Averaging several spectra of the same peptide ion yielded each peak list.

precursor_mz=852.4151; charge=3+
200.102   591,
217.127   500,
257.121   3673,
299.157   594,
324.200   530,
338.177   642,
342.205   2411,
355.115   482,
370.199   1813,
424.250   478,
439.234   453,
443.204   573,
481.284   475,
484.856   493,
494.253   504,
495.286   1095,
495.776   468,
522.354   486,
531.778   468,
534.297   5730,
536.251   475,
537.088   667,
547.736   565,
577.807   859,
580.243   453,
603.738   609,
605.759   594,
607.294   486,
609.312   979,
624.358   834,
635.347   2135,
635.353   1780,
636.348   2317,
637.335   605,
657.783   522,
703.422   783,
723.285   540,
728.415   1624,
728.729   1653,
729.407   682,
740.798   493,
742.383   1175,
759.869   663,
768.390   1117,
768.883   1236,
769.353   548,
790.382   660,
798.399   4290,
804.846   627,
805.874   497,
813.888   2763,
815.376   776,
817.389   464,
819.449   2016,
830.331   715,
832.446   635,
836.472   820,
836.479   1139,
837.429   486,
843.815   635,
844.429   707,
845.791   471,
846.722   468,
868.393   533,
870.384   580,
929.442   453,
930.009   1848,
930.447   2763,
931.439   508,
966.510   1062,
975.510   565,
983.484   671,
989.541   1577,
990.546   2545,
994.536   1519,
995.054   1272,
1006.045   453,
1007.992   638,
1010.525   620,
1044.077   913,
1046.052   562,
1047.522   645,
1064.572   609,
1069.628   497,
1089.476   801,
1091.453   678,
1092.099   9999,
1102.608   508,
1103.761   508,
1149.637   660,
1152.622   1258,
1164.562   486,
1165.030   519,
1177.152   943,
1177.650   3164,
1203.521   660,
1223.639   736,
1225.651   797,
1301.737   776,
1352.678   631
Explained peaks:
  338.177 y2 +YR
  534.297 y4 +PV
  635.353 y5 +T
  798.399 y6 +Y
  929.442 y7 +M
  1089.476 y8 +C(+57.02)
  1203.521 y9 +N
  607.294 b6
  819.449 b8 +LV
  989.541 b9 +K(+42.01)
  495.286 b9^2
  1152.622 b10 +Y
  1223.639 b11 +A
  1352.678 b12 +E
  813.888 b14^2 +NC(+57.02)
  536.251 y8-H2O^2
  657.783 y10-H2O^2
  1164.562 y19-NH3^2
  870.384 b15-H2O^2
  846.722 precursor-NH3^3
  609.312 internal-PPSDLV
Leading candidate: LPPPSDLVK(+42.01)YAENC(+57.02)MYTPVYR (likely); alternatively (+42.01)-LPPPSDLVKYAENC(+57.02)MYTPVYR (long shot)
Same sequence; the site is what is uncertain.

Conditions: Species: Zea mays. Fragmentation used: CID.